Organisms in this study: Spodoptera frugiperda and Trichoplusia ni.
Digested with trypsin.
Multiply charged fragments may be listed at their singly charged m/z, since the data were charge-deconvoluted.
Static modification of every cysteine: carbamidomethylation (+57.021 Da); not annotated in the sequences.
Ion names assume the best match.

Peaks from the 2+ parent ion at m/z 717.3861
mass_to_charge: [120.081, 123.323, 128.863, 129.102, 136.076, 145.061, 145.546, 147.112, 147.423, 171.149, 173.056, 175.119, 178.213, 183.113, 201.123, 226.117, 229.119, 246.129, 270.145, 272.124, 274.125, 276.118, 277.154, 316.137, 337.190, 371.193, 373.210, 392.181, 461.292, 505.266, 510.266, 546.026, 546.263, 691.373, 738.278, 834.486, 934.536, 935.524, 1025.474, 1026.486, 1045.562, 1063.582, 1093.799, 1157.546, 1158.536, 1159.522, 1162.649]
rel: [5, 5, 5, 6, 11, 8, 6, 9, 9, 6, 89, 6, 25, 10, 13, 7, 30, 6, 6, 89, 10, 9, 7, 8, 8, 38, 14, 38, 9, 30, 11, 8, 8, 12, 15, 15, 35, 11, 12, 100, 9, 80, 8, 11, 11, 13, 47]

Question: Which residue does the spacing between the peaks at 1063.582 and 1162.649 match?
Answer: Peak-to-peak difference 99.067; matches valine (V), residue mass 99.068.

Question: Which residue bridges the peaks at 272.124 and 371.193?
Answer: gap=99.069; residue=valine (V); residue mass=99.068

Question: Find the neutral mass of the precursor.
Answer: With 1.00728 as the proton mass, (m/z − 1.00728) × 2 = 1432.758 Da.

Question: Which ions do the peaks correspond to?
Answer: 147.112 is y1 +K | 373.210 is y3 +PE | 510.266 is y4 +H | 934.536 is y8 | 1063.582 is y9 +E | 1162.649 is y10 +V | 173.056 is b1 +[Carbamyl]-E | 272.124 is b2 +V | 371.193 is b3 +V | 129.102 is y1-18 | 1045.562 is y9-18 | 145.061 is a1 | 201.123 is internal VE-28 | 229.119 is internal VE

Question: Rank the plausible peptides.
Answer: [Carbamyl]-EVVETPLLHPEK (very likely)

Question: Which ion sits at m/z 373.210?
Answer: The annotation at m/z 373.210 is y3, which stands for the last 3 residues (PEK), charge 1+.

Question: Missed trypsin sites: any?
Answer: No, none.

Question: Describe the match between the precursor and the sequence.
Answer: The theoretical value, m/z 717.3854, yields a relative error of +1.0 ppm.

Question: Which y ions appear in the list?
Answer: y1, y3, y4, y8, y9 and y10.